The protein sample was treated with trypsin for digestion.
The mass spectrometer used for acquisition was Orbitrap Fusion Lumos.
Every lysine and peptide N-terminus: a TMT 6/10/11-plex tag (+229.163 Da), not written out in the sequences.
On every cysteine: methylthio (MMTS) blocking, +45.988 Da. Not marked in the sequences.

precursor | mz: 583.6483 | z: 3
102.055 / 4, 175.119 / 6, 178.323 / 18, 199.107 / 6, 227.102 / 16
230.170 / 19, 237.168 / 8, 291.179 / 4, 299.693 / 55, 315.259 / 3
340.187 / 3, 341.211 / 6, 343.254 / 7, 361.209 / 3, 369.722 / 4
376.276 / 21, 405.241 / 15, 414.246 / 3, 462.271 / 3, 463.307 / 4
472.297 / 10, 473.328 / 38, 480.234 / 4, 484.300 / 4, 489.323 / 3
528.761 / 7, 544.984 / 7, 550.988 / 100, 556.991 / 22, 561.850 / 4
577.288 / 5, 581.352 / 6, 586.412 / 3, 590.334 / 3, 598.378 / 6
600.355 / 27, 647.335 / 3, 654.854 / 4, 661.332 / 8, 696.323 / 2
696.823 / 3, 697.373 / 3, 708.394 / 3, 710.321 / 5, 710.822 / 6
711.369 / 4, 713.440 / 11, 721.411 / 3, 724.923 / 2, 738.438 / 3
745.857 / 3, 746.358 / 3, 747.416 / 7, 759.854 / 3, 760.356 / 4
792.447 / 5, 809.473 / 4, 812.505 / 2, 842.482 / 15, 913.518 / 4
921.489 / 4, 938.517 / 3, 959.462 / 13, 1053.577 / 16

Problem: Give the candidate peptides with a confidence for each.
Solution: IEQIEAGT(ph)PGRLR (99%)

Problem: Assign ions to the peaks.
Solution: {"102.055": "imm(E)", "175.119": "y1", "230.170": "intact tag", "291.179": "y5-NH3 2+", "299.693": "y5 2+", "315.259": "a1", "341.211": "y6-H3PO4 2+", "343.254": "b1", "369.722": "y7-H3PO4 2+", "405.241": "y8-H3PO4 2+", "472.297": "b2", "484.300": "y4-NH3", "550.988": "prec-H3PO4 3+", "581.352": "y5-NH3", "590.334": "y11-H3PO4 2+", "598.378": "y5", "600.355": "b3", "654.854": "y12-H3PO4 2+", "713.440": "b4", "738.438": "y7-H3PO4", "809.473": "y8-H3PO4", "842.482": "b5", "913.518": "b6", "938.517": "y9-H3PO4", "1053.577": "b8-H3PO4"}

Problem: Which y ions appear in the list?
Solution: y1 and y5.

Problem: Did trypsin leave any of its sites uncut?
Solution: n = 1; after R11.